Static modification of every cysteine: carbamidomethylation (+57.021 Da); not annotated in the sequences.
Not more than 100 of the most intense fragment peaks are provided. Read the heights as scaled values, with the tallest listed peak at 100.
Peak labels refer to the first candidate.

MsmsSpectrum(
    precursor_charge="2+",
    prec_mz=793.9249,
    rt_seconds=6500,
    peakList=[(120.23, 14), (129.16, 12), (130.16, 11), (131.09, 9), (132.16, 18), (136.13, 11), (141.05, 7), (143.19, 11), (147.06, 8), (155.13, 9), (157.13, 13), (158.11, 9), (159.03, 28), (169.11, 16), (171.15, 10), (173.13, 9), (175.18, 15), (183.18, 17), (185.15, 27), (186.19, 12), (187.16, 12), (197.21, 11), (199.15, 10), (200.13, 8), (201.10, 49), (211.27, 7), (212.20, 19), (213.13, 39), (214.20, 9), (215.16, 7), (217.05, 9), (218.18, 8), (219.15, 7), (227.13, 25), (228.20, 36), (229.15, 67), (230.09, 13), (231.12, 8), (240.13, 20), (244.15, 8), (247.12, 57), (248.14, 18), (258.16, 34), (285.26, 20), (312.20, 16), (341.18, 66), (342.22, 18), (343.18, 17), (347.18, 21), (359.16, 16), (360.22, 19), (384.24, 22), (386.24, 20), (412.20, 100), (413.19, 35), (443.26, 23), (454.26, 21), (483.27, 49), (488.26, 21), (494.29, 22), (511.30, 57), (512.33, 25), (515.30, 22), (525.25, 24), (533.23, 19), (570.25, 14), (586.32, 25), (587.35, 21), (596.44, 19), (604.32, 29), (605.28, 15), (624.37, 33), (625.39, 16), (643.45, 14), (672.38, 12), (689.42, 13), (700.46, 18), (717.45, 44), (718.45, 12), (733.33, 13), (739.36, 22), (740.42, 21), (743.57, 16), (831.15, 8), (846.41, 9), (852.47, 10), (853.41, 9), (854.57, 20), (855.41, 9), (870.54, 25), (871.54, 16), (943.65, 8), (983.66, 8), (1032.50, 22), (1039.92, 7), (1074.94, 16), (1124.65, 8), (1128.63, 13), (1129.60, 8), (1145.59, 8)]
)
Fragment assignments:
120.23: imm. F
132.16: y1
141.05: b2-18
159.03: b2
229.15: y2-18
240.13: b3-18
247.12: y2
258.16: b3
360.22: y3
386.24: b4
515.30: b5-18
533.23: b5
586.32: b6-18
604.32: b6
605.28: b6 13C
717.45: b7
718.45: b7 13C
852.47: y8-18
870.54: y8
871.54: y8 13C
983.66: y9
1128.63: b11
1129.60: b11 13C
Suggested sequence: SAVQFALPENAVLDL
Assignment confidence: secure, 99%
Modifications: none
Elemental formula: C72H115N17O23
Error: +0.0 ppm
Matched intensity: 27%
Backbone bonds with an ion: 10 of 14
Neutral mass: 1585.835 Da
Residues whose order the peaks leave open: S1-A2, P8-A11

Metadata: The biological source of the sample is Mycolicibacterium smegmatis. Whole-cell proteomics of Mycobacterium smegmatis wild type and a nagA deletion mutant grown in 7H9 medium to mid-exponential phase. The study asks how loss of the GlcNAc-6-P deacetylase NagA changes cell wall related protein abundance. Sample details: material: whole cells; medium: Middlebrook 7H9; time: mid-exponential phase (OD600 0.8); genotype: wild type. The sample was digested using trypsin. The experiment used Orbitrap Fusion as its mass spectrometer. The fragment scans are low resolution (about ±0.5 m/z).